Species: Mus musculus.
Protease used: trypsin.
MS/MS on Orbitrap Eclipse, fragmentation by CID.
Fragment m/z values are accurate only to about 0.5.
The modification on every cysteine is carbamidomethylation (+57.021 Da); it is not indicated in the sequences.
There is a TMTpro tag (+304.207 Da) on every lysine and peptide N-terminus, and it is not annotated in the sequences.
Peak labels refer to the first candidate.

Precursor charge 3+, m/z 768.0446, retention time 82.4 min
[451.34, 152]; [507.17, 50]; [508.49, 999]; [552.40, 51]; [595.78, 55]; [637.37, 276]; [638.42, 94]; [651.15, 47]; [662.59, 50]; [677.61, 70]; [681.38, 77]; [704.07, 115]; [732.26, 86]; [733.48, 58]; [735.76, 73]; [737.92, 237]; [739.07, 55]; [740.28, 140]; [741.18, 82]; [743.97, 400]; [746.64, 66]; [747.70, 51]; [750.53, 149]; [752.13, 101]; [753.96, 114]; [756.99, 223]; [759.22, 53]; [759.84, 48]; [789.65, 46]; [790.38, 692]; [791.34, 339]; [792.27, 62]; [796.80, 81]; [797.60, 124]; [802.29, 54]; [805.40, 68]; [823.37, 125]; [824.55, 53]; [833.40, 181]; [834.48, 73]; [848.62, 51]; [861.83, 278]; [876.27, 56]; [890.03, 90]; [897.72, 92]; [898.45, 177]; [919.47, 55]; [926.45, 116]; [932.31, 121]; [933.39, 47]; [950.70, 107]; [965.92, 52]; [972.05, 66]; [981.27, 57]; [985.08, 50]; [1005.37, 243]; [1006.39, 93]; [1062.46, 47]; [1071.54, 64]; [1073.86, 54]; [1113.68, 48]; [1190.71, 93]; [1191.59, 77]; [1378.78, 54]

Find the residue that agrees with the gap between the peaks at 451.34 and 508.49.
The spacing comes out at 57.15. That corresponds to glycine (G), residue mass 57.02.

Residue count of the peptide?
Residue count: 15.

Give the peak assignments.
  451.34 y1
  508.49 y2
  637.37 y3
  638.42 y3 13C
  740.28 b10++
  756.99 y11++
  790.38 b4
  791.34 b4 13C
  805.40 y5-H2O
  823.37 y5
  833.40 b12++
  897.72 b13++
  919.47 y6-NH3
  926.45 b14++

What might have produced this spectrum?
#1 DEQIPDGM(ox)CIDAEGK	99%